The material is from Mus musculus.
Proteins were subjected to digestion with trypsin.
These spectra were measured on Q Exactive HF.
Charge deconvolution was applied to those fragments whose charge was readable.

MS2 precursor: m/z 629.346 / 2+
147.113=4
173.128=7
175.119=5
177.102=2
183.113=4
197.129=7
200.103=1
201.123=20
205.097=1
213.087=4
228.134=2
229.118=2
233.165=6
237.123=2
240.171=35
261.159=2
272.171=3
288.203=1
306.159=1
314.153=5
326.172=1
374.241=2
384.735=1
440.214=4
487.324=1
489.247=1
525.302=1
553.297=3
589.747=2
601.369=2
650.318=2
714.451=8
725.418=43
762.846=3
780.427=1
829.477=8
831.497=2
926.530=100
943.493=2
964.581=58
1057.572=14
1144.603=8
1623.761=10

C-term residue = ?
K, lysine.

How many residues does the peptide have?
Peptide length = 11 residues.

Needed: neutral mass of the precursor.
In daltons, 1256.677, from (m/z − 1.00728) × 2.

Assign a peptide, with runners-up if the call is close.
ISMPDLNLNLK - 99%

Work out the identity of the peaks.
{"147.113": "y1", "374.241": "y3", "487.324": "y4", "601.369": "y5", "714.451": "y6", "829.477": "y7", "926.530": "y8", "1057.572": "y9", "1144.603": "y10", "201.123": "b2", "183.113": "b2-H2O", "314.153": "b3-H2O", "173.128": "a2", "213.087": "PD internal", "228.134": "LN internal", "229.118": "DL internal", "326.172": "PDL internal", "440.214": "PDLN internal", "553.297": "PDLNL internal"}

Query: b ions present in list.
b2.

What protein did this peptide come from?
AHNAK nucleoprotein (Ahnak, E9Q616), residues 2947 to 2957.

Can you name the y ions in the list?
y1, y3, y4, y5, y6, y7, y8, y9 and y10.

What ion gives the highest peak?
The ion observed at m/z 926.530 is y8. It represents the last 8 residues (PDLNLNLK), charge 1+.